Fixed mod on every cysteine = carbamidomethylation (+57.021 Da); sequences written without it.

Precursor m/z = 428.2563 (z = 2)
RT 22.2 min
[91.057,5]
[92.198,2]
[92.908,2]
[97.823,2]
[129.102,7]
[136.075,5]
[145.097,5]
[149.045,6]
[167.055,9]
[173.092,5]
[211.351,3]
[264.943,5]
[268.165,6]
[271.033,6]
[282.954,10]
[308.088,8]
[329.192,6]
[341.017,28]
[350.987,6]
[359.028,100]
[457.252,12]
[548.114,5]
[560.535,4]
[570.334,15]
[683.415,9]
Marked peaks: y3 +GPR 329.192 | y4 +Q 457.252 | y5 +L 570.334 | y6 +L 683.415 | b2 +AT 173.092 | b3-H2O 268.165 | a2 145.097
Interpretation: ATLLQGPR, very strong, 99%
Modified residues: none; Chemical formula: C37H66N12O11; Calculated monoisotopic mass: 854.4974 Da; Mass error: +0.8 ppm; Share of listed intensity explained: 21%; Backbone bonds with an ion: 4 of 7; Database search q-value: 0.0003; Protein: Nitrilotriacetate monooxygenase component A (MSMEG_6641, A0R6R2); Precursor neutral mass: 854.498 Da; Residues whose order the peaks leave open: A1-T2, G6-R8

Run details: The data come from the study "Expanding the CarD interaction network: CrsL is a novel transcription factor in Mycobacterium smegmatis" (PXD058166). The sample analysed here came from Mycolicibacterium smegmatis. Recorded for this sample: material: cells; genotype: wild type (untagged); time: stationary phase (24 h); medium: Middlebrook 7H9 with 0.2% glycerol and 0.05% Tween 80; extract: anti-FLAG immunoprecipitation eluate. The enzyme used for digestion was trypsin. Instrument and fragmentation method: Orbitrap Fusion Lumos, HCD.